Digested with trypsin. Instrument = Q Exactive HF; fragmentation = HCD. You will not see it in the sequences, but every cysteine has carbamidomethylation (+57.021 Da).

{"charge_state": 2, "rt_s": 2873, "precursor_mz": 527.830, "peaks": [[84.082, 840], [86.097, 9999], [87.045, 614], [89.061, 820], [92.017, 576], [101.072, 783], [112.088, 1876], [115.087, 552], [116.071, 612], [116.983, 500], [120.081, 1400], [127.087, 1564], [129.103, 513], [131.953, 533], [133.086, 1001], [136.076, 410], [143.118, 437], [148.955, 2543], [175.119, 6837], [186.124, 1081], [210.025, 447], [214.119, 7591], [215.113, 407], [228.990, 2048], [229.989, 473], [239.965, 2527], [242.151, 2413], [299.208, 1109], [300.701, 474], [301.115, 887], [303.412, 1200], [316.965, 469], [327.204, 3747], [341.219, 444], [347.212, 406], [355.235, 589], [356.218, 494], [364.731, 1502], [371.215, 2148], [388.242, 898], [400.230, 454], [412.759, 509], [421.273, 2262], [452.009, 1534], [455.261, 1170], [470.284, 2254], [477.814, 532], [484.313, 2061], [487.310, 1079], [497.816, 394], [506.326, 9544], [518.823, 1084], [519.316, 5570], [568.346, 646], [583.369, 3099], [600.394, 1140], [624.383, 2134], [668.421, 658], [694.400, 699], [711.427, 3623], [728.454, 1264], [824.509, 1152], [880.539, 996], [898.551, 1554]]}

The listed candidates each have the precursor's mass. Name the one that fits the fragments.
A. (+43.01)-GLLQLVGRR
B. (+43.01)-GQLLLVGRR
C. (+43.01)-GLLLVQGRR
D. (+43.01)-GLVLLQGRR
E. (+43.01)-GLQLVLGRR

The answer is (+43.01)-GLLQLVGRR, option A.

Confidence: fairly high
Fragment assignments: 175.119 (y1), 388.242 (y3), 487.310 (y4), 600.394 (y5), 300.701 (y5(2+)), 728.454 (y6), 364.731 (y6(2+)), 421.273 (y7(2+)), 477.814 (y8(2+)), 214.119 (b2), 327.204 (b3), 455.261 (b4), 568.346 (b5), 880.539 (b8), 371.215 (y3-17), 470.284 (y4-17), 583.369 (y5-17), 711.427 (y6-17), 356.218 (y6-17(2+)), 824.509 (y7-17), 412.759 (y7-17(2+)), 186.124 (a2), 299.208 (a3), 518.823 (parent-18(2+)), 519.316 (parent-17(2+)), 242.151 (int(LQ)), 341.219 (int(QLV)), 355.235 (int(LLQ)), 86.097 (imm(L/I)), 101.072 (imm(Q)), 112.088 (imm(R-17))